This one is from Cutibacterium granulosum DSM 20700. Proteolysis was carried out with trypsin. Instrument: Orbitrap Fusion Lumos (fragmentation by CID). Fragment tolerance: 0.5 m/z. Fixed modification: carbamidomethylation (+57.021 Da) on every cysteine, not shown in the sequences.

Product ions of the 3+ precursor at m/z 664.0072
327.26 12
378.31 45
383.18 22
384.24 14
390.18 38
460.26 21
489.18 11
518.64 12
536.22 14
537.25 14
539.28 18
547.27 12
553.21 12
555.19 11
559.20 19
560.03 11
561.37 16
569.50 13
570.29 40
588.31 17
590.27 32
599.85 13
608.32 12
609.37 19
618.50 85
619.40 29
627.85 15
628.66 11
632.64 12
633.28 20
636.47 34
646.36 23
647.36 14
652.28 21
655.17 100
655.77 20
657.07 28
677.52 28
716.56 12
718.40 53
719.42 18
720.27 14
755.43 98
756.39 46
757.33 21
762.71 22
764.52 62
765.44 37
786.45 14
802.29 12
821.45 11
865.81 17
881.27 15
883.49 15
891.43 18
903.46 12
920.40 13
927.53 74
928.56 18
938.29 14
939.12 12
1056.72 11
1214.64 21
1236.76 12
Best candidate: TRPEAYPFDGTPVVAVDR
Probability: 0.90
Modified residues: none | Formula: C89H136N24O28 | Calculated monoisotopic mass: 1988.9956 Da | Mass error: +2.1 ppm | Explained intensity: 28% | Bond coverage: 6 of 17 | Precursor neutral mass: 1989.000 Da | Order not fixed by the main ion series: T1-A5, Y6-P7, F8-D9, G10-T11, P12-V13, A15-R18
Peaks accounted for: a3 327.26 | y7²⁺ 378.31 | y4 460.26 | b9²⁺ 539.28 | b5 555.19 | y5 559.20 | y11²⁺ 588.31 | b11²⁺ 618.50 | b13²⁺ 716.56 | b6 or y13²⁺ 718.40 | y7 755.43 | y7 isotope 756.39